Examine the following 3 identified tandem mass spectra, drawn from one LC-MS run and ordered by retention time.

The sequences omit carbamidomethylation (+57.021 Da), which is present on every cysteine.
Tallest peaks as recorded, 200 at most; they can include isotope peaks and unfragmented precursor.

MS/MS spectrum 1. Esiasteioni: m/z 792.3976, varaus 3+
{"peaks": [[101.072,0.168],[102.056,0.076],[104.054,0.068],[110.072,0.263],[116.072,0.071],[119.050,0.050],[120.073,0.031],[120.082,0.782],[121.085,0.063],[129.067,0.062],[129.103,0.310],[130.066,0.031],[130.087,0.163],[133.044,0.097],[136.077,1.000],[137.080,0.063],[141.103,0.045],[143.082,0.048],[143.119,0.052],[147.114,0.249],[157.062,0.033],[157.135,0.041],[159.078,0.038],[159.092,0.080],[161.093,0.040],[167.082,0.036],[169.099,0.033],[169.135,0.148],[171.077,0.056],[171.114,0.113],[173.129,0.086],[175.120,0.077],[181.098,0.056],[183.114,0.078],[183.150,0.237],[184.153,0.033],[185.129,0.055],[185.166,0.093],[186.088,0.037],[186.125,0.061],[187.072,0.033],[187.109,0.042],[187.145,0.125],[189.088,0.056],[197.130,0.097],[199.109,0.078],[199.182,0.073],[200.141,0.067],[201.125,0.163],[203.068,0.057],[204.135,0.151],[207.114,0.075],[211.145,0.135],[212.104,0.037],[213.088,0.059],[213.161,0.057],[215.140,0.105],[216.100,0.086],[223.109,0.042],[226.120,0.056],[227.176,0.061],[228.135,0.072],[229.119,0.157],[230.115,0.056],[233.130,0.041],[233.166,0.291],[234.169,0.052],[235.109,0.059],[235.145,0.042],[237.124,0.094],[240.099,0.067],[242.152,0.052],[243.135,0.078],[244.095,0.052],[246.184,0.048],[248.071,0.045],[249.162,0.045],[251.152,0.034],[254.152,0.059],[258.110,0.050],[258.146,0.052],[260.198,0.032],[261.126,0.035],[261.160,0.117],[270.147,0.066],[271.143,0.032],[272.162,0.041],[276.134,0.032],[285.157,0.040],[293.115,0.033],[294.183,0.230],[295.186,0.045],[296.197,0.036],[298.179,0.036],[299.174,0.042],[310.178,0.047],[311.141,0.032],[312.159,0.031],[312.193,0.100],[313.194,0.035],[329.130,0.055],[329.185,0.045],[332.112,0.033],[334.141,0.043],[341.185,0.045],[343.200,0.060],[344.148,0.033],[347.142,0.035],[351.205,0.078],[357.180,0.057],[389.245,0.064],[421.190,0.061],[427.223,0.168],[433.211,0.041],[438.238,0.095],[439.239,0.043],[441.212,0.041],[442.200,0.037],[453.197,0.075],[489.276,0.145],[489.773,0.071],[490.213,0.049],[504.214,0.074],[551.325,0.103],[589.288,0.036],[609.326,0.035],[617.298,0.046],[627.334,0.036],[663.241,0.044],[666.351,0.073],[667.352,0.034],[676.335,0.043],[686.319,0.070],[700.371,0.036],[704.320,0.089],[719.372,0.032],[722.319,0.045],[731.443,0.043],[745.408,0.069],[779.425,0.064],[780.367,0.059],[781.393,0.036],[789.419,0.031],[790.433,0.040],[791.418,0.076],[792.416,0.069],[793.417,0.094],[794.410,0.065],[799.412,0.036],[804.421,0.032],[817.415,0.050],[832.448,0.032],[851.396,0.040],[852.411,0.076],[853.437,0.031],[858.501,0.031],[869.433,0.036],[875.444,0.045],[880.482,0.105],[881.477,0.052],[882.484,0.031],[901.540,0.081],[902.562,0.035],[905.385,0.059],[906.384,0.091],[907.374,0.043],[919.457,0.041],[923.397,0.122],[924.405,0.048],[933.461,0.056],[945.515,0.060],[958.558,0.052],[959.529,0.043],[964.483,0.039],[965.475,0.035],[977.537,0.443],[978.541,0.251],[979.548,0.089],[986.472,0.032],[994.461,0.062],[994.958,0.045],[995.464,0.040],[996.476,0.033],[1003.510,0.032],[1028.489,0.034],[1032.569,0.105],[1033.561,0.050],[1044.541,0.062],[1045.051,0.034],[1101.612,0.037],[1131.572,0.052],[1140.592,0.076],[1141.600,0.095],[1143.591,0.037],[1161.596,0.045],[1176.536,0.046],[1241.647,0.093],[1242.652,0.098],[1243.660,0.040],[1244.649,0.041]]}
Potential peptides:
* FICSVDNSPITYPTLDLSFGK picked at isotope +1 - 99%
Modified residues: only the fixed ones
Fragment assignments:
| m/z | ion |
|---|---|
| 136.077 | Y immonium |
| 120.082 | F immonium |
| 977.537 | y9+ |
| 129.103 | y1-H2O+ |
| 233.166 | a2+ |
| 978.541 | y9+ isotope |
| 147.114 | y1+ |
| 183.150 | int PI-CO |
| 294.183 | int PIT-H2O |
| 427.223 | int PTLD |
| 130.087 | y1-NH3+ |
| 201.125 | int LS |
| 229.119 | int LD |
| 204.135 | y2+ |
| 489.276 | y9++ |
| 211.145 | int PI |
| 187.145 | int IT-CO |
| 923.397 | b8+ |
| 261.160 | b2+ |
| 171.114 | int PT-CO |
| 880.482 | y8+ |
| 215.140 | int IT |
| 551.325 | y5+ |
| 312.193 | int PIT |
| 1242.652 | y11+ isotope |
| 197.130 | int IT-H2O |
| 133.044 | C(cam) immonium |
| 1141.600 | y10+ isotope |
| 438.238 | y4+ |
| 1241.647 | y11+ |
| 906.384 | b8-H2O+ isotope |
| 979.548 | y9+ 2nd isotope |
| 173.129 | int LS-CO |
| 183.114 | int LS-H2O |
| 351.205 | y3+ |
| 199.109 | int PT |
| 1140.592 | y10+ |
| 207.114 | int SF-CO |
| 666.351 | y6+ |
| 489.773 | y9++ isotope |
| 121.085 | F immonium isotope |
| 137.080 | Y immonium isotope |
| 421.190 | b3+ |
| 186.125 | y2-H2O+ |
| 235.109 | int SF |
| 905.385 | b8-H2O+ |
| 181.098 | int PT-H2O |
| 329.130 | int CSV-H2O |
| 234.169 | a2+ isotope |
| 490.213 | b4-H2O+ |
| 924.405 | b8+ isotope |
| 722.319 | b6+ |
| 295.186 | int PIT-H2O isotope |
| 248.071 | int CS |
| 875.444 | y16-H2O++ |
| 439.239 | y4+ isotope |
| 959.529 | y9-H2O+ |
| 187.109 | y2-NH3+ |
| 233.130 | int YP-CO |
| 1243.660 | y11+ 2nd isotope |
| 298.179 | int SPI |
| 589.288 | b5-H2O+ |
| 627.334 | int PTLDLS |
| 347.142 | int CSV |
| 261.126 | int YP |
| 313.194 | int PIT isotope |
| 667.352 | y6+ isotope |
| 184.153 | int PI-CO isotope |

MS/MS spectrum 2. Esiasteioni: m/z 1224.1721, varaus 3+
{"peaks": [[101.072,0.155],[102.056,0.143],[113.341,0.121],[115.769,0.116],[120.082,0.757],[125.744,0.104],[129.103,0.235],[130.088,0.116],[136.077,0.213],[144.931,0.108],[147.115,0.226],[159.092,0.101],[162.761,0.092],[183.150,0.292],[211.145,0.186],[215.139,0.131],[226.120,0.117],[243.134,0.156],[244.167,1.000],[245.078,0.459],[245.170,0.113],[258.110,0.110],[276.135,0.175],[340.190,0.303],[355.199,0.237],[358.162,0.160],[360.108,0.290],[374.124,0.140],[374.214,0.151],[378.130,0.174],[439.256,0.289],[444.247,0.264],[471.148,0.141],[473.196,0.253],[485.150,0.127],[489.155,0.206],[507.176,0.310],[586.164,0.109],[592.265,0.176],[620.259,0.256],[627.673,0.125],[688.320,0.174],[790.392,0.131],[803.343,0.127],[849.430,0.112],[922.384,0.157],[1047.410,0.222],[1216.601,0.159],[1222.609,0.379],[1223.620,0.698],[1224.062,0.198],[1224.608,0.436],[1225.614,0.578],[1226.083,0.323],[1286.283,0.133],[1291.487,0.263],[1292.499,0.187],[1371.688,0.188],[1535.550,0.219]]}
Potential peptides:
* FDDEILPIEVFQEDEDAEDEDEDEDEDAEPK picked at isotope +1 - 90%
Modified residues: none
Fragment assignments:
| m/z | ion |
|---|---|
| 244.167 | y2+ |
| 120.082 | F immonium |
| 245.078 | int DE |
| 507.176 | b4+ |
| 340.190 | int PIE |
| 183.150 | int LP-CO |
| 360.108 | int DDE |
| 439.256 | int PIEV |
| 444.247 | y4+ |
| 1291.487 | y11+ |
| 620.259 | b5+ |
| 355.199 | y3-H2O+ |
| 129.103 | y1-H2O+ |
| 147.115 | y1+ |
| 1047.410 | y9+ |
| 1535.550 | y13+ |
| 1292.499 | y11+ isotope |
| 211.145 | int LP |
| 592.265 | a5+ |
| 276.135 | int FQ |
| 688.320 | y6+ |
| 378.130 | b3+ |
| 358.162 | int DEI |
| 243.134 | int EI |
| 101.072 | Q immonium |
| 102.056 | E immonium |
| 374.124 | int EDE |
| 215.139 | int EI-CO |
| 803.343 | y7+ |
| 130.088 | y1-NH3+ |
| 245.170 | y2+ isotope |
| 258.110 | int QE |

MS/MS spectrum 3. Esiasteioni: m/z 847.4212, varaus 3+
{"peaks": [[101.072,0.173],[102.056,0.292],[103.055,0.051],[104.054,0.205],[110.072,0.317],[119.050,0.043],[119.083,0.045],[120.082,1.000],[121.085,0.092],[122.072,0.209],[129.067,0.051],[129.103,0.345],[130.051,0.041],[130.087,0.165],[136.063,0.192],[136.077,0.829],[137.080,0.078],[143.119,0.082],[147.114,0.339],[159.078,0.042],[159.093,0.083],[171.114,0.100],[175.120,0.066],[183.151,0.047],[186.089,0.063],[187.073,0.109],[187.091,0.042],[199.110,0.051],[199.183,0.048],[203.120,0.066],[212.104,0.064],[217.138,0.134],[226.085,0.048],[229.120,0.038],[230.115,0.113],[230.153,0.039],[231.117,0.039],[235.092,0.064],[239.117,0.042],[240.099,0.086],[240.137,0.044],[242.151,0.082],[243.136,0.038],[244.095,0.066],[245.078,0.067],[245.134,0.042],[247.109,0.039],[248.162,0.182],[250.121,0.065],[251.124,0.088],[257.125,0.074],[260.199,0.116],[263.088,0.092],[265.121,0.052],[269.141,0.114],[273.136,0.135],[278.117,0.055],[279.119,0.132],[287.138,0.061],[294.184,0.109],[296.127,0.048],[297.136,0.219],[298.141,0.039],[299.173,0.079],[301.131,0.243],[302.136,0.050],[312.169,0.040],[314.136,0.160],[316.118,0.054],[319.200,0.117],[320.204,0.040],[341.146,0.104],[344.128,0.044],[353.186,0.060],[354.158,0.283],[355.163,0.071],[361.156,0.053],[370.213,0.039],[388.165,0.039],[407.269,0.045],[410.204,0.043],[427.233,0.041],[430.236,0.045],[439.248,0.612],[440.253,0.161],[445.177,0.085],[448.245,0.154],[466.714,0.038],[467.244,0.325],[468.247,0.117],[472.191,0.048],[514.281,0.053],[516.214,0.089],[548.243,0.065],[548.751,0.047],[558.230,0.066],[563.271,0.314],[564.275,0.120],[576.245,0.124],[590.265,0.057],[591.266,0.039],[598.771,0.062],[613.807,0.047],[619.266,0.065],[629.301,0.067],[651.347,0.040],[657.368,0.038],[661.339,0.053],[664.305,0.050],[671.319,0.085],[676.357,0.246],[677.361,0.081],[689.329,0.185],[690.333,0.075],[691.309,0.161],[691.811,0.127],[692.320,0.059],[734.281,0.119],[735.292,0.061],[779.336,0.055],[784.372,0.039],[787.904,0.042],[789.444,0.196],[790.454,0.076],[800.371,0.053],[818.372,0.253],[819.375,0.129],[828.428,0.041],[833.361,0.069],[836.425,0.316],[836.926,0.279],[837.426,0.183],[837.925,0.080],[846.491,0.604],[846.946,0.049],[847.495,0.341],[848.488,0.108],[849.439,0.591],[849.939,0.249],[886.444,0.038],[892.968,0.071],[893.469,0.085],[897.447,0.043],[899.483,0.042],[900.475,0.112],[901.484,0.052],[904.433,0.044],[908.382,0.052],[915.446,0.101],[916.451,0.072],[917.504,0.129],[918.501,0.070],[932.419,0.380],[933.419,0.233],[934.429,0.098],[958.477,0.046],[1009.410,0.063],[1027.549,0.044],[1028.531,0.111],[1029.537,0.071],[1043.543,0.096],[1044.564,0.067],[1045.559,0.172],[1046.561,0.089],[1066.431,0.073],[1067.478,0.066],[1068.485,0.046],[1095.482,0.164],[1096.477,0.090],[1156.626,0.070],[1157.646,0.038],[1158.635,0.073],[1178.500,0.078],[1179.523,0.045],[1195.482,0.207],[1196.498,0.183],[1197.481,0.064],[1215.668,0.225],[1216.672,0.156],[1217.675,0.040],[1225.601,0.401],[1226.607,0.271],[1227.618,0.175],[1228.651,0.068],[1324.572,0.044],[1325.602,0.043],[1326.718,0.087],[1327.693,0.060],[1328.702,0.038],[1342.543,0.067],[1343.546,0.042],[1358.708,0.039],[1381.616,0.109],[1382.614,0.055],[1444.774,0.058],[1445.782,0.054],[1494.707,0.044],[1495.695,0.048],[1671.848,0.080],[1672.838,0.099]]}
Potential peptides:
* HYSSTLENYTQGLQQLIDEATK picked at isotope +1 - 99%
Modified residues: none
Fragment assignments:
| m/z | ion |
|---|---|
| 136.077 | Y immonium |
| 932.419 | b8+ |
| 129.103 | y1-H2O+ |
| 147.114 | y1+ |
| 110.072 | H immonium |
| 563.271 | y5+ |
| 102.056 | E immonium |
| 818.372 | b7+ |
| 676.357 | y6+ |
| 301.131 | b2+ |
| 933.419 | b8+ isotope |
| 1215.668 | y11+ |
| 789.444 | y7+ |
| 689.329 | b6+ |
| 248.162 | y2+ |
| 101.072 | Q immonium |
| 1045.559 | y9+ |
| 130.087 | y1-NH3+ |
| 1095.482 | b9+ |
| 691.309 | b12++ |
| 1216.672 | y11+ isotope |
| 448.245 | y4+ |
| 273.136 | a2+ |
| 819.375 | b7+ isotope |
| 917.504 | y8+ |
| 691.811 | b12++ isotope |
| 576.245 | b5+ |
| 564.275 | y5+ isotope |
| 319.200 | y3+ |
| 900.475 | y8-NH3+ |
| 1028.531 | y9-NH3+ |
| 1381.616 | b12+ |
| 934.429 | b8+ 2nd isotope |
| 1096.477 | b9+ isotope |
| 1046.561 | y9+ isotope |
| 671.319 | b6-H2O+ |
| 677.361 | y6+ isotope |
| 299.173 | int QGL |
| 137.080 | Y immonium isotope |
| 790.454 | y7+ isotope |
| 690.333 | b6+ isotope |
| 1158.635 | y10+ |
| 1029.537 | y9-NH3+ isotope |
| 918.501 | y8+ isotope |
| 558.230 | b5-H2O+ |
| 548.243 | b9++ |
| 598.771 | b10++ |
| 287.138 | int TQG |
| 1444.774 | y13+ |
| 1382.614 | b12+ isotope |
| 1445.782 | y13+ isotope |
| 316.118 | int DEA |
| 661.339 | a6+ |
| 514.281 | y9-H2O++ |
| 901.484 | y8-NH3+ isotope |
| 302.136 | int EAT |
| 430.236 | y4-H2O+ |
| 1494.707 | b13+ |
| 1027.549 | y9-H2O+ |
| 899.483 | y8-H2O+ |
| 427.233 | int QGLQ |
| 1217.675 | y11+ 2nd isotope |
| 320.204 | y3+ isotope |
| 388.165 | b3+ |
| 370.213 | int LQQ |
| 230.153 | y2-H2O+ |
| 466.714 | b8++ |

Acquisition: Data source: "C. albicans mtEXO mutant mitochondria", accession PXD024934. The sample under study is from Candida albicans. Sample details: material: isolated mitochondria; extract: FASP trypsin digest. The proteins had been digested by trypsin. Measured on LTQ Orbitrap Elite (HCD).